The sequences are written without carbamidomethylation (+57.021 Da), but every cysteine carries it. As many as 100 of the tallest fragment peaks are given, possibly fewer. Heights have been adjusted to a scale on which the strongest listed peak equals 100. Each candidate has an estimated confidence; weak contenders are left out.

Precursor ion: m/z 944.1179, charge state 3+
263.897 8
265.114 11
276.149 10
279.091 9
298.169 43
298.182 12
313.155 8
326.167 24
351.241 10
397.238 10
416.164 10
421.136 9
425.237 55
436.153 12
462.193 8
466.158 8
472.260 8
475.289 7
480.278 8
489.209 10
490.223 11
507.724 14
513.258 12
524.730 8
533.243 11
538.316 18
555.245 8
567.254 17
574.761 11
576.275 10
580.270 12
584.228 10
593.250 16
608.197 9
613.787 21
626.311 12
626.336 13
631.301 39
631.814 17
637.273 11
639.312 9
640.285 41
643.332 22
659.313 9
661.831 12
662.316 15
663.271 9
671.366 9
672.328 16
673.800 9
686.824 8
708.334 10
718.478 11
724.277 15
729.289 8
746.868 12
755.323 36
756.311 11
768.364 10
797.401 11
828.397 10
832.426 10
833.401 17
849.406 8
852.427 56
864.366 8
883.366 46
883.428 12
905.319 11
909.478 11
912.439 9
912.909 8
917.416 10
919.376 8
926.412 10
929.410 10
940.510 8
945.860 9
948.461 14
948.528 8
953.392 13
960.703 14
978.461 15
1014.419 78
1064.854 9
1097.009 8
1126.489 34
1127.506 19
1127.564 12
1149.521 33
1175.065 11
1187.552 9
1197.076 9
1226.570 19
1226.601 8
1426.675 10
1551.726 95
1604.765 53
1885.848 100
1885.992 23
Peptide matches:
1) LTTAANAGDYSTLPDIVLMQDNSYQ(deam)K	weak
2) LTTAANAGDYSTLPDIVLMQDN(deam)SYQK	very weak
Precursor neutral mass: 2829.332 Da
Ions assigned (best match):
* 276.149 = y2 +Q(deam)K
* 640.285 = y5 +NSY
* 755.323 = y6 +D
* 883.366 = y7 +Q
* 1014.419 = y8 +M
* 1127.506 = y9 +L
* 1226.570 = y10 +V
* 613.787 = y10++
* 1551.726 = y13 +PDI
* 883.428 = y15++ +TL
* 643.332 = b7
* 978.461 = b10 +GDY
* 1604.765 = b16
* 555.245 = y9-H2O++
* 661.831 = y11-NH3++
* 298.169 = b3-H2O
* 626.311 = b7-NH3
* 1149.521 = b12-NH3
* 326.167 = internal LPD
* 425.237 = internal PDIV
* 472.260 = internal VLMQ
* 538.316 = internal PDIVL

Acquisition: The proteins had been digested by trypsin.